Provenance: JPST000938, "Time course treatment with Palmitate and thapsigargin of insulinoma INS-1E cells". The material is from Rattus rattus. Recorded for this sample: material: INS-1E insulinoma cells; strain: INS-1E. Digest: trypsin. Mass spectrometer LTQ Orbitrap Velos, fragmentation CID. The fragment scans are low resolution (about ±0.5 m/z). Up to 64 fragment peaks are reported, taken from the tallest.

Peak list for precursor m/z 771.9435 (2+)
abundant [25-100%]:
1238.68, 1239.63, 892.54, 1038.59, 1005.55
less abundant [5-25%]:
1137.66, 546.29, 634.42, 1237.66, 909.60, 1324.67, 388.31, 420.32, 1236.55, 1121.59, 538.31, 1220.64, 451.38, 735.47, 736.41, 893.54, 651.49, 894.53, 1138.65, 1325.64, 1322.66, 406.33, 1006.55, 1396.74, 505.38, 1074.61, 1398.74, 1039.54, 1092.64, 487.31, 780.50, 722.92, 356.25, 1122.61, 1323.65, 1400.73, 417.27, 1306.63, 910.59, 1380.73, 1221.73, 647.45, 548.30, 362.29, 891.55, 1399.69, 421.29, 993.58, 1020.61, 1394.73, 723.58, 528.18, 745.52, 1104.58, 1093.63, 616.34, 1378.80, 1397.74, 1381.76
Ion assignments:
b1	406.33
y1	451.38
b2-H2O	487.31
b2	505.38
y2	538.31
b3-H2O	616.34
b3	634.42
y3	651.49
a4	735.47
b4-H2O	745.52
y4	780.50
y5-H2O	891.55
b5	892.54
b5 iso1	893.54
y5	909.60
y5 iso1	910.59
b6	1005.55
b6 iso1	1006.55
y6-H2O	1020.61
y6	1038.59
y6 iso1	1039.54
b7-H2O	1074.61
b7	1092.64
b7 iso1	1093.63
y7	1137.66
y7 iso1	1138.65
Sequence: (itraq8)-TVEEELSK(itraq8)
Conf.: near certain
Alternatives: n/a
Modifications: an iTRAQ 8-plex tag on the N-terminus and an iTRAQ 8-plex tag on K8 | Monoisotopic mass: 1541.8762 Da | Explained intensity: 40% | Cleavages seen: 7 of 7 | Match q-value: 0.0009 | Measured neutral mass: 1541.872 Da